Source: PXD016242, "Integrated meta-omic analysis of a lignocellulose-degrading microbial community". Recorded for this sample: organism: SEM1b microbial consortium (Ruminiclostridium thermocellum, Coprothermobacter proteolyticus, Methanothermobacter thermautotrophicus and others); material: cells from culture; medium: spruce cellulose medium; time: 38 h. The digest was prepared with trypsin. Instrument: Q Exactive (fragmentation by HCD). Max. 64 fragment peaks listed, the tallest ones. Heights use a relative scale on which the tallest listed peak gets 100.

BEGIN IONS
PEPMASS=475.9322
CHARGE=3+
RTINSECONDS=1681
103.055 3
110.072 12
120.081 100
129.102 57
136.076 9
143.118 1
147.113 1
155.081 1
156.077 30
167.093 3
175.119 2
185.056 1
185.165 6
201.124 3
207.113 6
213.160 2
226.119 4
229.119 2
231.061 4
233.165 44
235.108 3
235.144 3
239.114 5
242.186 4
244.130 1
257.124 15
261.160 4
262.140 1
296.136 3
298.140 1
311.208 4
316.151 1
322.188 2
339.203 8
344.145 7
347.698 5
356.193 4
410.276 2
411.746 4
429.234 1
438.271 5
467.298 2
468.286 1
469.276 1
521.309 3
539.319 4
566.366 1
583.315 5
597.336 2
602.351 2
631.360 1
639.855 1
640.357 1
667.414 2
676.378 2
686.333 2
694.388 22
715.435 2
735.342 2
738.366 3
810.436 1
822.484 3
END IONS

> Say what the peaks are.
156.077 [y1 +H] | 257.124 [y2 +T] | 356.193 [y3 +V] | 469.276 [y4 +I] | 235.144 [y4++] | 597.336 [y6 +GA] | 694.388 [y7 +P] | 347.698 [y7++] | 822.484 [y8 +K] | 411.746 [y8++] | 468.286 [y9++ +I] | 583.315 [y11++ +DD] | 639.855 [y12++ +I] | 261.160 [b2 +FI] | 239.114 [y2-H2O] | 676.378 [y7-H2O] | 233.165 [a2] | 155.081 [internal PG] | 185.165 [internal IV-CO] | 201.124 [internal VT] | 213.160 [internal IV] | 226.119 [internal PGA] | 229.119 [internal ID] | 231.061 [internal DD] | 242.186 [internal IK] | 339.203 [internal PGAI] | 344.145 [internal IDD] | 438.271 [internal PGAIV] | 539.319 [internal PGAIVT] | 110.072 [imm(H)] | 120.081 [imm(F)] | 640.357 [y12++ M+1]

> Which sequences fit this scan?
FIDDIKPGAIVTH, 99%

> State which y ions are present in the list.
y1, y2, y3, y4, y6, y7, y8, y9, y11 and y12.

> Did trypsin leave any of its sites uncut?
Zero missed sites.

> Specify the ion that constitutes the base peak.
m/z 120.081 is imm(F): the immonium ion of phenylalanine.

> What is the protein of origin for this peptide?
5,10-methenyltetrahydromethanopterin hydrogenase (hmd, Q50758, Methanothermobacter thermautotrophicus), residues 158 to 170.